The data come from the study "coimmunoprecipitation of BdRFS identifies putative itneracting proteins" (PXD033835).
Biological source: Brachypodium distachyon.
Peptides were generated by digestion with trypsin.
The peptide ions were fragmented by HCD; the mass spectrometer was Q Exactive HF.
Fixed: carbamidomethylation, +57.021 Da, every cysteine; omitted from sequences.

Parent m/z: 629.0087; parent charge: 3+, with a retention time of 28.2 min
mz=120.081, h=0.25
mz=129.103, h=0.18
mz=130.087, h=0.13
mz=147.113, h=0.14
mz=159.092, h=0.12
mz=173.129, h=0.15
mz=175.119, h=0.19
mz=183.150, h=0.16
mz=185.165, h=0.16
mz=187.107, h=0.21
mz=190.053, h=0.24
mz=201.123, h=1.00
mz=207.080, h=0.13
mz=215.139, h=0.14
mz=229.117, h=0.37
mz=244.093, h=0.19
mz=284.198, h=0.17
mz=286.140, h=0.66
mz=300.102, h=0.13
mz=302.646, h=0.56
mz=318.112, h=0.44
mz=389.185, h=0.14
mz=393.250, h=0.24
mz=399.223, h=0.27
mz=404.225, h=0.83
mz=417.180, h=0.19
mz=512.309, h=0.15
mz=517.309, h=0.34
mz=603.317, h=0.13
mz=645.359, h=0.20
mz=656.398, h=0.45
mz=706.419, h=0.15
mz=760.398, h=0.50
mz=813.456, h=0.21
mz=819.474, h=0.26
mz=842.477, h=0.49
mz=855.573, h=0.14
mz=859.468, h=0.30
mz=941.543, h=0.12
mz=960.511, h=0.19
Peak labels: y1 +R = 175.119 | y4 +GTA = 404.225 | y5 +L = 517.309 | y7 +DQ = 760.398 | y8 +V = 859.468 | y9 +T = 960.511 | b2 +DL = 229.117 | b3 +G = 286.140 | b4 +L = 399.223 | b5 +L = 512.309 | a2 = 201.123 | EN internal = 244.093 | LGL internal = 284.198
Ranked matches:
#1 DLGLLVENATVDQLGTAR (0.99)
Mods: none; Calculated mass: 1883.9953 Da; Mass error: +4.8 ppm; Cleavages seen: 10 of 17; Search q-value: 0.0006